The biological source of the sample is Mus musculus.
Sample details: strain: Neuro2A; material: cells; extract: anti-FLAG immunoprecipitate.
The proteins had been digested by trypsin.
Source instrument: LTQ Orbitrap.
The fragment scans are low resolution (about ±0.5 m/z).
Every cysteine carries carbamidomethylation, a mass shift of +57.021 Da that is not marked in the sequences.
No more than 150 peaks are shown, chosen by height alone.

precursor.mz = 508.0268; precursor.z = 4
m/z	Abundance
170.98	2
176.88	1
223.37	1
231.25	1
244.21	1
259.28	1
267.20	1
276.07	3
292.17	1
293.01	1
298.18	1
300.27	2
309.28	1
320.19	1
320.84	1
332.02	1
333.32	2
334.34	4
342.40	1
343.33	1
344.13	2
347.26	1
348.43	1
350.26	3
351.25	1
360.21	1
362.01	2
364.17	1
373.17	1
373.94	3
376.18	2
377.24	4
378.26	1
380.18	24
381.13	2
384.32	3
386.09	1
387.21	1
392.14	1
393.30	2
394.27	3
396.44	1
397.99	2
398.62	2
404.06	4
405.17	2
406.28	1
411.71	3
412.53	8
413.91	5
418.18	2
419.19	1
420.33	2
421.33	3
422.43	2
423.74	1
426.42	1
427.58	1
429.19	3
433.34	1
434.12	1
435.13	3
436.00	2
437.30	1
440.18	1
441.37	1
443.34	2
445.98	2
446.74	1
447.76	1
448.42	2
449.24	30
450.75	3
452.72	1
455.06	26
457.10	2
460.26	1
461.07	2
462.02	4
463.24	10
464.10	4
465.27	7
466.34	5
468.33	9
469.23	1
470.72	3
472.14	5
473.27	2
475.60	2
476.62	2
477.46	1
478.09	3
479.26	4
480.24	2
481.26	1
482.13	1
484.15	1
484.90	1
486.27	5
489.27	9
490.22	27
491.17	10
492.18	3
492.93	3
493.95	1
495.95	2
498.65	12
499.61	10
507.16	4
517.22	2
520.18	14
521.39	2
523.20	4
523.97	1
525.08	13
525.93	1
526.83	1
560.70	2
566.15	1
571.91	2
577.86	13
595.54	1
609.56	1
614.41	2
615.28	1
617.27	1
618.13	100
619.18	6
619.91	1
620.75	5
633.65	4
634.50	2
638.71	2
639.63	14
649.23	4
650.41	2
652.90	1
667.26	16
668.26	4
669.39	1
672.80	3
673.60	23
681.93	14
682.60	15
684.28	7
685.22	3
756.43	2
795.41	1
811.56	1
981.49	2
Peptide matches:
1. LGEYGFQN[Deamidated]ALIVRYTRK (prob. 85%)
2. LGEYGFQ[Deamidated]NALIVRYTRK (prob. 5%)
PTMs: deamidation on N8 | Chemical formula: C93H145N25O26 | Calculated mass: 2028.0793 Da | Share of listed intensity explained: 35% | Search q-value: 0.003 | Organism: Bos taurus | Neutral mass: 2028.078 Da
Fragment ions for the first candidate:
412.53  y(10)+++
455.06  y(11)+++
463.24  b(4)
464.10  b(4) isotope
468.33  y(7)++
520.18  b(5)
525.08  y(8)++
618.13  y(10)++
639.63  y(16)+++
649.23  b(6)-H2O
667.26  b(6)
668.26  b(6) isotope
681.93  y(11)++